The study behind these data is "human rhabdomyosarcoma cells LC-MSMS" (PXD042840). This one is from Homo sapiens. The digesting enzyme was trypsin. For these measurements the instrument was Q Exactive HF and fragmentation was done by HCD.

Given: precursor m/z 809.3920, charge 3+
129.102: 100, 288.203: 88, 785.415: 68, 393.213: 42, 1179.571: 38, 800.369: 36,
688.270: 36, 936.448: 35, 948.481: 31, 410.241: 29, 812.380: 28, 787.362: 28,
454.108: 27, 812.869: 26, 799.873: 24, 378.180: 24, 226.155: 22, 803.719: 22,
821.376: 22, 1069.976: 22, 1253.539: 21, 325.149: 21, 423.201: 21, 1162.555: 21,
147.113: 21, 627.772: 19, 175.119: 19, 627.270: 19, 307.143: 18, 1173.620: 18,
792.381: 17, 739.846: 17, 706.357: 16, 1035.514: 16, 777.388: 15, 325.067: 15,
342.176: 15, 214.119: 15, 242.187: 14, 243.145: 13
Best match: RGDFFYHSENPKYPEVGDLR
Reliability: fairly confident, 90%
Other contenders: none found
Modified residues: none | Formula: C110H156N30O33 | Calculated mass: 2425.1451 Da | Matched intensity: 44% | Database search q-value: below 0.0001 | Species: Homo sapiens | Observed mass: 2425.154 Da | Order taken from the database: R1-N10, P11-K12, P14-D18
Assigned peaks:
- y2, 288.203
- y7, 785.415
- y7++, 393.213
- y8, 948.481
- b13-H2O++, 812.380
- b13-NH3++, 812.869
- PK internal, 226.155
- precursor-NH3+++, 803.719
- b13++, 821.376
- b18++, 1069.976
- b10, 1253.539
- b10++ isotope, 627.772
- y1, 175.119
- b10++, 627.270
- y10, 1173.620
- b12++, 739.846